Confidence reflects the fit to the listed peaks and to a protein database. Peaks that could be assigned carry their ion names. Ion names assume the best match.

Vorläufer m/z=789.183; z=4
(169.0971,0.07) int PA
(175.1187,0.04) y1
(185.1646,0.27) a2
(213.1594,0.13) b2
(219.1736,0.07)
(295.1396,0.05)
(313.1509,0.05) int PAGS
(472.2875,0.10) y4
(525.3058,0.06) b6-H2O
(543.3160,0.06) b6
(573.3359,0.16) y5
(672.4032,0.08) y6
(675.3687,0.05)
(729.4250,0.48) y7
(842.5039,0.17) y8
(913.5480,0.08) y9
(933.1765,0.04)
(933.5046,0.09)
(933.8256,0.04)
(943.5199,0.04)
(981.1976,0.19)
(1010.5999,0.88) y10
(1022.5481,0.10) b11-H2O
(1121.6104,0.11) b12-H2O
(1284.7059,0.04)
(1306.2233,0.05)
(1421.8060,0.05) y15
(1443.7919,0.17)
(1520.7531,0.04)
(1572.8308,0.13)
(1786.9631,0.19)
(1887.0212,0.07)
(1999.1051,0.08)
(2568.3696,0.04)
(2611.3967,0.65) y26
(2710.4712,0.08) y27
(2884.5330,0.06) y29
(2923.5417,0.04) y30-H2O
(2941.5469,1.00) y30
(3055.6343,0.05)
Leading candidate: VLGSSVPLEASVLVTIEPAGSVPALGVTPTVR plus a calcium ion in place of two protons (+37.947 Da), site not determined, 40%
Observed mass: 3152.703 Da

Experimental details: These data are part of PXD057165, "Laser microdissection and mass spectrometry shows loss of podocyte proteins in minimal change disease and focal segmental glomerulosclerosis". Sample organism: Homo sapiens. FFPE kidney sections on PEN slides, deparaffinized; glomeruli laser-microdissected; proteins extracted by heating at 98°C in Tris/zwittergent, reduced with TCEP, alkylated with iodoacetamide, digested with trypsin/LysC; label-free LC-MS/MS on Q Exactive. Experimental condition: material: kidney glomeruli (laser-microdissected, FFPE biopsy); clinical group: membranous nephropathy. Protein cleavage by trypsin. Measurements were performed with Q Exactive as the instrument.